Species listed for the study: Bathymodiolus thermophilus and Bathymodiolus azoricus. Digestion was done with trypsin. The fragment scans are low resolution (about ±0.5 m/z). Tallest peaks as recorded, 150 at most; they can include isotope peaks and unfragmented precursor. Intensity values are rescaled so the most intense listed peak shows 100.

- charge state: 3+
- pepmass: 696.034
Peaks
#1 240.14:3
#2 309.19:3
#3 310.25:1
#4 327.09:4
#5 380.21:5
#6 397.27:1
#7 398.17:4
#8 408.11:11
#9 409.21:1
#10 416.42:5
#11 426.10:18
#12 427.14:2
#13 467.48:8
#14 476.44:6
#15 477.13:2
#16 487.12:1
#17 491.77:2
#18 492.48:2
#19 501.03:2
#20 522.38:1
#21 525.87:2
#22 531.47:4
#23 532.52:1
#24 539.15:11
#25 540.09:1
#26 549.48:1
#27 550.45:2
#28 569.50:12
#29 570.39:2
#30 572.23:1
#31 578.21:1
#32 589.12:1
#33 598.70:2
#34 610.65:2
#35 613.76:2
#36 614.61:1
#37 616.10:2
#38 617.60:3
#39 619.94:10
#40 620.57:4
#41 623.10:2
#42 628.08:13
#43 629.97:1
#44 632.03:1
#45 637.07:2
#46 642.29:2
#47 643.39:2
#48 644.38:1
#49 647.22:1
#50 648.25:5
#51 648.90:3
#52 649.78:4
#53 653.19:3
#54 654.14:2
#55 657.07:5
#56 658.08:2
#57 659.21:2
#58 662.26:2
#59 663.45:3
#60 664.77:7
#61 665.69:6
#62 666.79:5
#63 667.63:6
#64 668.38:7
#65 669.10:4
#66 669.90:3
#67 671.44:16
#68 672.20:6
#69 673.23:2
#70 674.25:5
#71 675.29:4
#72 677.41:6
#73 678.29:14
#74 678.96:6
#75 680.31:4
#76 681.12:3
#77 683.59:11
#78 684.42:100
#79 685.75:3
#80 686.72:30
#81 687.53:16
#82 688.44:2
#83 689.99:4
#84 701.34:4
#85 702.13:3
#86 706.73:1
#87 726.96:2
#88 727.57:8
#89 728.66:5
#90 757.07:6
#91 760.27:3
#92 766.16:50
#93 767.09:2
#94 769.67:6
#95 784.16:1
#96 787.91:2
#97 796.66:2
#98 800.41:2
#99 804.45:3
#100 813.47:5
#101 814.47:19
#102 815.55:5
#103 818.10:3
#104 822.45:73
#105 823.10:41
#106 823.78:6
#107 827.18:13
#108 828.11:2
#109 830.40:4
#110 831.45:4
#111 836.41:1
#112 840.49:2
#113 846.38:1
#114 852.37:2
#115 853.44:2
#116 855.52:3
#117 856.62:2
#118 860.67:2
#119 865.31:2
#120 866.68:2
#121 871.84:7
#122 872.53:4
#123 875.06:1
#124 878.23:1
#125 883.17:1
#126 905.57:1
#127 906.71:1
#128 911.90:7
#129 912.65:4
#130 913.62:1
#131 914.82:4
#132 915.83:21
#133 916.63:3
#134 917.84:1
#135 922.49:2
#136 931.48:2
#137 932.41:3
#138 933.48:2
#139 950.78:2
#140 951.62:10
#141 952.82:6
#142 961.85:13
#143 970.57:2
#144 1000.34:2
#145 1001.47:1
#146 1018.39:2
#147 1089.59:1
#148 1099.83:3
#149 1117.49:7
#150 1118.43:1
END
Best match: QQSVLEYTSVHSPVN(deam)GIVK, probability 0.98
Chemical formula: C92H148N24O31 | Calculated mass: 2085.0742 Da | Backbone bonds with an ion: 10 of 18 | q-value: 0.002 | Measured neutral mass: 2085.080 Da | Residues the ladder does not order: S3-V4, E6-Y7, S9-V10, P13-V14, G16-K19
Labelled peaks: 416.42 (y4) | 531.47 (y5) | 532.52 (y5 isotope) | 569.50 (y11++) | 619.94 (y12++) | 628.08 (b11-H2O++) | 671.44 (b12-H2O++) | 727.57 (y7) | 766.16 (y14++) | 814.47 (y8) | 815.55 (y8 isotope) | 822.45 (y15++) | 827.18 (b15-H2O++) | 915.83 (y17++) | 951.62 (y9) | 961.85 (b18-H2O++)